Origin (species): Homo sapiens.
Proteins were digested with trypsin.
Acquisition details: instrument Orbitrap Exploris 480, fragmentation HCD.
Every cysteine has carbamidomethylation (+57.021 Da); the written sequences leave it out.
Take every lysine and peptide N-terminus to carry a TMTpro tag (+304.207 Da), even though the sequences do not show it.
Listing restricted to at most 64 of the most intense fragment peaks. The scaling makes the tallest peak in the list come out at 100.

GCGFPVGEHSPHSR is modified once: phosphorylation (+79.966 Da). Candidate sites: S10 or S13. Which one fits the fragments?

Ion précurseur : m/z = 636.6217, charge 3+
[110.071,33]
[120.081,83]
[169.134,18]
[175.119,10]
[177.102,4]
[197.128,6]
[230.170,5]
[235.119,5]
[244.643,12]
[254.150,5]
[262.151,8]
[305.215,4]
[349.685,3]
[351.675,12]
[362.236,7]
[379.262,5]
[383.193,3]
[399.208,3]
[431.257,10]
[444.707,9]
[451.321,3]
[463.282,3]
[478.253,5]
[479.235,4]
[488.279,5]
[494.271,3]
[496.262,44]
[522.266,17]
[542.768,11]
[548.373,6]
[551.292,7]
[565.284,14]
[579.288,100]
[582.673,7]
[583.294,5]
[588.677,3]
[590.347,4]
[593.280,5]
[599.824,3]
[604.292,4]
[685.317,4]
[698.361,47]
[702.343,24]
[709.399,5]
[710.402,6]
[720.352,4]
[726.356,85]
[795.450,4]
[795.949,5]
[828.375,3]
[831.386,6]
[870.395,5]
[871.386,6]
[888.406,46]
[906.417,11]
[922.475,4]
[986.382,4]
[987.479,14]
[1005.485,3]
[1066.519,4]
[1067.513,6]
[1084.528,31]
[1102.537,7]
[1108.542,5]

It is on S10, making the peptide GCGFPVGEHS[+79.9663]PHSR. Modification at S10 explains y2+ at 262.151, y3+ at 399.208 and y4+ at 496.262; modification at S13 does not.

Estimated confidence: very high
Peak labels: {"Imm-H": 110.07, "Imm-F": 120.08, "internal PV-CO": 169.13, "y1+": 175.12, "internal PV": 197.13, "internal PH": 235.12, "internal PVG": 254.15, "y2+": 262.15, "tag ion": 305.22, "y6-H3PO4++": 351.68, "b1+": 362.24, "internal PVGE": 383.19, "y3+": 399.21, "y8-H3PO4++": 444.71, "y4-H2O+": 478.25, "y4-NH3+": 479.24, "a2+": 494.27, "y4+": 496.26, "b2+": 522.27, "y10-H3PO4++": 542.77, "a3+": 551.29, "y5-H3PO4+": 565.28, "b3+": 579.29, "a4+": 698.36, "y6-H3PO4+": 702.34, "b4+": 726.36, "y7-H3PO4+": 831.39, "y8-H3PO4+": 888.41, "b6+": 922.48, "y8+": 986.38, "y9-H3PO4+": 987.48, "y10-H3PO4+": 1084.53, "b8+": 1108.54}